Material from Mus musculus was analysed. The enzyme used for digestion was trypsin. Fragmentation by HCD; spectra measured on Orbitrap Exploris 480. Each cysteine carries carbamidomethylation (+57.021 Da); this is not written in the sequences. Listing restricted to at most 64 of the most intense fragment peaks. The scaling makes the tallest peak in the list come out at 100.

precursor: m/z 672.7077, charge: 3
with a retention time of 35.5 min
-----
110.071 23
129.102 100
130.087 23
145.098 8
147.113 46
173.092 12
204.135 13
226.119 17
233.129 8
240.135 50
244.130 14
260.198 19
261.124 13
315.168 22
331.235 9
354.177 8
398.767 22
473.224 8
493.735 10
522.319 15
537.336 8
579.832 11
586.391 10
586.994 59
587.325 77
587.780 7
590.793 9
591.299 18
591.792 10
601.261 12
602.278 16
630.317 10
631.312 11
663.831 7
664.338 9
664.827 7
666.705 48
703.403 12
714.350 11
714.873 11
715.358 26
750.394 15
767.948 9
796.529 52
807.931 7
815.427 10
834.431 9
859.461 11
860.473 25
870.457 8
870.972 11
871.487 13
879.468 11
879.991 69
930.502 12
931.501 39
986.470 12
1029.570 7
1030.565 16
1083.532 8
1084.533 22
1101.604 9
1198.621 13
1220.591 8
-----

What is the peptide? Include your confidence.
1) EKPQQHSFTHPLLAAALK, confident, 99%

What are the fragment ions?
129.102: y1-H2O; 587.325: y16³⁺ M+1; 879.991: y16²⁺; 586.994: y16³⁺; 796.529: y8; 240.135: b2-H2O; 666.705: precursor-H2O³⁺; 147.113: y1; 110.071: Imm-H; 130.087: y1-NH3; 398.767: y8²⁺; 260.198: y2; 602.278: b10-NH3²⁺; 871.487: y16-NH3²⁺; 703.403: y13²⁺; 870.972: y16-H2O²⁺; 586.391: y6; 834.431: b15-H2O²⁺; 331.235: y3; 1220.591: b10; 354.177: internal PQQ; 870.457: b16-NH3²⁺; 1083.532: b9; 233.129: b4-H2O²⁺; 807.931: b14²⁺